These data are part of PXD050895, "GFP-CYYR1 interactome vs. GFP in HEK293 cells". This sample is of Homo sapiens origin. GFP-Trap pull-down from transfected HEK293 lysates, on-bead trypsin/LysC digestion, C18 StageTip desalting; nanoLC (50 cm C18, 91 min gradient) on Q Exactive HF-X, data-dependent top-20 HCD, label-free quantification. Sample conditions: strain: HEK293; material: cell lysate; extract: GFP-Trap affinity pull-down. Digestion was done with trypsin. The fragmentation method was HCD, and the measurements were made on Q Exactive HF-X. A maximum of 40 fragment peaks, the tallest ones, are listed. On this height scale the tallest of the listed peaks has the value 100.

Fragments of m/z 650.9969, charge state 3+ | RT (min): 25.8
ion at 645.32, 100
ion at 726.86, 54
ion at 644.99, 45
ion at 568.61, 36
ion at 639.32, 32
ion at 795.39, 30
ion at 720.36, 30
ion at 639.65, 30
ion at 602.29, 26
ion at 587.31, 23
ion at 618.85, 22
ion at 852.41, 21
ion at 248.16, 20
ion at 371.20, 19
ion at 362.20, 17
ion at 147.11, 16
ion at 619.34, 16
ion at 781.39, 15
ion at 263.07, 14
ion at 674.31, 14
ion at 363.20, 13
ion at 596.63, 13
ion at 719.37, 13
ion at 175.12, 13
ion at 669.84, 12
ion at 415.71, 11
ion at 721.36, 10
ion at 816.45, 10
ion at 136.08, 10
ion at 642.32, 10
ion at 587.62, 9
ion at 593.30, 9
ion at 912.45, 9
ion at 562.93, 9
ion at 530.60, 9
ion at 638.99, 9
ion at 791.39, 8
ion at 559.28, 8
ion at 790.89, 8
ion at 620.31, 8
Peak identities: 136.08 -> Y immonium | 147.11 -> y1 | 248.16 -> y2 | 362.20 -> y3 | 371.20 -> b3 | 415.71 -> b7^2 | 559.28 -> b5 | 620.31 -> b10^2 | 644.99 -> precursor-H2O^3 | 645.32 -> precursor-NH3^3 | 669.84 -> b11^2 | 674.31 -> b6 | 726.86 -> b12^2 | 790.89 -> y13^2 | 791.39 -> y13^2 iso1 | 795.39 -> b13^2 | 852.41 -> b14^2 | 912.45 -> b8-NH3
Top candidate: RVDSTDRVYFVNHNTK
Estimated probability: 0.99
Formula: C84H131N27O27
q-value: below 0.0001
Protein match: NEDD4-like E3 ubiquitin-protein ligase WWP1 (WWP1, Q9H0M0)
Protein positions: 465-480
Species: Homo sapiens
Stretches of unproven order: R1-D3, S4-T5, V8-F10